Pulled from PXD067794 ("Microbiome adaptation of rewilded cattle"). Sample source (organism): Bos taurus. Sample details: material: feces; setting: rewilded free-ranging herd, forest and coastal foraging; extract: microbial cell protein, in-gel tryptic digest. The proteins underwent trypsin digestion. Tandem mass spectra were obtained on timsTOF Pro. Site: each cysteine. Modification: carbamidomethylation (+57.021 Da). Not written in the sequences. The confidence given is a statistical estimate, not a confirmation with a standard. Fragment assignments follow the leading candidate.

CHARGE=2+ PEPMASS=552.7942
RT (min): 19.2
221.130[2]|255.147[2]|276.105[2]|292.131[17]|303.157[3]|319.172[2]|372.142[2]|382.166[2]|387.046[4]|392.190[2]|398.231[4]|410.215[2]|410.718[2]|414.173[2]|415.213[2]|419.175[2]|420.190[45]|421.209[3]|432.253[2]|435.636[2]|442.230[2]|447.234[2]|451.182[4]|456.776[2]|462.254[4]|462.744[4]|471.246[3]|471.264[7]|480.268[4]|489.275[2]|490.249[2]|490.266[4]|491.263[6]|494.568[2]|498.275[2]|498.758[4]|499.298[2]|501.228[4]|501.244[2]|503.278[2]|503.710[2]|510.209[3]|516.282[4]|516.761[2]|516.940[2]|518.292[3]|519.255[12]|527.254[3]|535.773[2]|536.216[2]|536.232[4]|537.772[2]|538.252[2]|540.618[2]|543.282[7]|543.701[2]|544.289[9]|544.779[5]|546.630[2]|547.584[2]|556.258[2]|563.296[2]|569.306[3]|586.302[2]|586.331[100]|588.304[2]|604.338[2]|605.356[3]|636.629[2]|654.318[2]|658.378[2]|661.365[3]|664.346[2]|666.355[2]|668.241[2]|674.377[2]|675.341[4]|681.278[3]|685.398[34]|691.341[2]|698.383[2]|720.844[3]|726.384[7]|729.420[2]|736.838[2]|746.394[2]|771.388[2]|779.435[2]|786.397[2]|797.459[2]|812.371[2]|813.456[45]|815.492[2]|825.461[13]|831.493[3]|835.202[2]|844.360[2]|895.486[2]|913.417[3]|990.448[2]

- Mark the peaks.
  432.253 y4; 489.275 y5; 586.331 y6; 685.398 y7; 813.456 y8; 471.264 y9^2+; 292.131 b2; 420.190 b3; 519.255 b4; 569.306 y6-NH3; 398.231 y8-H2O^2+; 462.254 y9-H2O^2+; 462.744 y9-NH3^2+; 501.244 b4-H2O; 392.190 a3; 491.263 a4; 544.289 precursor-NH3^2+

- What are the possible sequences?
  * YQQVPGSGLR | 99%

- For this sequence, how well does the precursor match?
  Calculated m/z: 552.7935; error: +1.3 ppm.

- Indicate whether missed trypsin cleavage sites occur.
  No, none.